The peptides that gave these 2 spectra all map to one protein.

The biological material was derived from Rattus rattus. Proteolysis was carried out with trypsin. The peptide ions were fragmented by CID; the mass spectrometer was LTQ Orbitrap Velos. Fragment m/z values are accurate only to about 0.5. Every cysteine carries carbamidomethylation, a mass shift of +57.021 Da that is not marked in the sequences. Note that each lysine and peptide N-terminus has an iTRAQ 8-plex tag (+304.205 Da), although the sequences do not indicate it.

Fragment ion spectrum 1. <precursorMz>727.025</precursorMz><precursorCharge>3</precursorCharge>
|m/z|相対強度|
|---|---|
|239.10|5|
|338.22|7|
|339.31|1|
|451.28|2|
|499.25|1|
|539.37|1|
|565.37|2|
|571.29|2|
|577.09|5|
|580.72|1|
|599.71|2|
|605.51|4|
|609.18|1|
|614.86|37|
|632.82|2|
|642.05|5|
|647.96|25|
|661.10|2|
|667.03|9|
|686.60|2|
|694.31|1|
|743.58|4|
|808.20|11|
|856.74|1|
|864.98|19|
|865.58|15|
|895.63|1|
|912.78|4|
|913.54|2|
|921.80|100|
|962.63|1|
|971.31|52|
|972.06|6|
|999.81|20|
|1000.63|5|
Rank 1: YLTEHPDPNNENIVGY
Assignment confidence: almost certain, 99%
Matched peaks: 239.10 y2, 338.22 y3, 451.28 y4, 565.37 y5, 743.58 b10^2+, 808.20 b11^2+, 864.98 b12^2+, 921.80 b13^2+, 971.31 b14^2+, 999.81 b15^2+

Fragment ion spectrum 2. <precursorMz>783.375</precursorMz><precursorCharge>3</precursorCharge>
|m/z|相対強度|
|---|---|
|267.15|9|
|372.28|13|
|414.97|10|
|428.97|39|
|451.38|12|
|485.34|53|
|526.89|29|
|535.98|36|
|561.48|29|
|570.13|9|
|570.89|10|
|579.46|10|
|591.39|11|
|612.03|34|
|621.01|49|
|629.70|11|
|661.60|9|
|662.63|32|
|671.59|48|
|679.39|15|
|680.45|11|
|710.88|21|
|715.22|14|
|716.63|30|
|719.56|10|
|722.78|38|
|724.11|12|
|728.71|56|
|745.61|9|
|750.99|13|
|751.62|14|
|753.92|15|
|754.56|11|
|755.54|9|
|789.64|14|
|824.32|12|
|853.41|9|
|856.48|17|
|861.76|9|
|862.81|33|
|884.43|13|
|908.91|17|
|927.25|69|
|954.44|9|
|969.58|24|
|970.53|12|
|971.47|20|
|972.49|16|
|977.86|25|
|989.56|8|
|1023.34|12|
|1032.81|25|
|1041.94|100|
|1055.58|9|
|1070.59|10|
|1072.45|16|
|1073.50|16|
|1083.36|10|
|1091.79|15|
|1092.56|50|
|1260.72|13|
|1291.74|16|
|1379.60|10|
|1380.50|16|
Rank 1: HGDEIITSTTSNYETQTF
Assignment confidence: almost certain, 99%
Matched peaks: 267.15 y2, 372.28 b4^2+, 428.97 b5^2+, 485.34 b6^2+, 535.98 b7^2+, 579.46 b8^2+, 621.01 b9-18^2+, 629.70 b9^2+, 671.59 b10-18^2+, 724.11 b11^2+, 853.41 b13-18^2+, 856.48 b5, 862.81 b13^2+, 884.43 y7-18, 927.25 b14^2+, 969.58 b6, 970.53 b6 isotope, 971.47 y8-18, 977.86 b15^2+, 989.56 y8, 1041.94 b16^2+, 1070.59 b7, 1379.60 y12

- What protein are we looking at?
  Pre-mRNA-processing-splicing factor 8 (Prpf8, G3V6H2, Rattus norvegicus).